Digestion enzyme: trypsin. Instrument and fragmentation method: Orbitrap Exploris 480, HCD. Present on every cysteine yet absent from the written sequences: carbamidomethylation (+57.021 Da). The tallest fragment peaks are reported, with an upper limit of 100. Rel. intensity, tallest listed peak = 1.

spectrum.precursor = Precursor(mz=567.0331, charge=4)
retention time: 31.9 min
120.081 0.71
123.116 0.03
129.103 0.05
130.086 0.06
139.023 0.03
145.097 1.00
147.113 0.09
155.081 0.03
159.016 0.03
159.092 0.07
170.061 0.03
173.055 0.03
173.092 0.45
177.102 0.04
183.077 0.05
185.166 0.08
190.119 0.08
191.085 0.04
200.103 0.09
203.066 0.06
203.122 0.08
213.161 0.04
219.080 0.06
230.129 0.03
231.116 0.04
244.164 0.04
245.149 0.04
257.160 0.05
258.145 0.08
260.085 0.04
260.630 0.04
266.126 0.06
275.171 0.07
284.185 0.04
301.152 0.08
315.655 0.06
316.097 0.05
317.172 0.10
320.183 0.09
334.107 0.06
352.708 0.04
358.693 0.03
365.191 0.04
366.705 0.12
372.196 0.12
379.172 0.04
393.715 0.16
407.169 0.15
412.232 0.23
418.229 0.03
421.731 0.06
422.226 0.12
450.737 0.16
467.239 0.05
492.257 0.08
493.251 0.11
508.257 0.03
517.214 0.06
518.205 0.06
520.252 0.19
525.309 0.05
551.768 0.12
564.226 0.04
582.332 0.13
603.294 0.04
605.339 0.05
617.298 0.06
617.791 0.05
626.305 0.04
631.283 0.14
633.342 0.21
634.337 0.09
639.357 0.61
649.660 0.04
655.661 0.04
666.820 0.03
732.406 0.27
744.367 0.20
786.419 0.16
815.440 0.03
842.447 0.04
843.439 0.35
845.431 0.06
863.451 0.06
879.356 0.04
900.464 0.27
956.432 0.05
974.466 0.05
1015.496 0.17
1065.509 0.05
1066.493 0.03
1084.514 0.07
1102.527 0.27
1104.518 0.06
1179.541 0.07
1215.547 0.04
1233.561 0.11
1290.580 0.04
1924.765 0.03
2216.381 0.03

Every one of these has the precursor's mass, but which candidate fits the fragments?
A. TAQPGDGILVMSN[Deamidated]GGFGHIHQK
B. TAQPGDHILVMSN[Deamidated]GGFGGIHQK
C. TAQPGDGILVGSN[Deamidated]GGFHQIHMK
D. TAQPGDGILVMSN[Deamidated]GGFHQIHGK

B, which is TAQPGDHILVMSN[Deamidated]GGFGGIHQK.

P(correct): 99%
Matched peaks: {"120.081": "immonium F", "129.103": "y1-H2O", "130.086": "y1-NH3", "145.097": "a2", "147.113": "y1", "155.081": "b2-H2O", "173.055": "internal GD", "173.092": "b2", "185.166": "internal LV-CO", "191.085": "internal MS-CO", "200.103": "internal AQ", "203.066": "internal SN[Deamidated]", "203.122": "internal VM-CO", "213.161": "internal LV", "219.080": "internal MS", "231.116": "internal VM", "257.160": "y2-H2O", "258.145": "y2-NH3", "260.085": "internal SN[Deamidated]G", "266.126": "internal HQ", "275.171": "y2", "301.152": "b3", "316.097": "internal MSN[Deamidated]-H2O", "320.183": "y6++", "334.107": "internal MSN[Deamidated]", "365.191": "internal GGIH", "393.715": "y7++", "407.169": "internal PGDH", "412.232": "y3", "422.226": "y8++", "450.737": "y9++", "467.239": "b9++", "508.257": "y10++", "520.252": "internal PGDHI", "525.309": "y4", "551.768": "y11++", "582.332": "y5", "617.298": "y12++", "639.357": "y6", "655.661": "y19+++", "666.820": "y13++", "786.419": "y7", "843.439": "y8", "900.464": "y9", "974.466": "y19-NH3++", "1015.496": "y10", "1084.514": "y11-H2O", "1102.527": "y11", "1215.547": "y12-H2O", "1233.561": "y12"}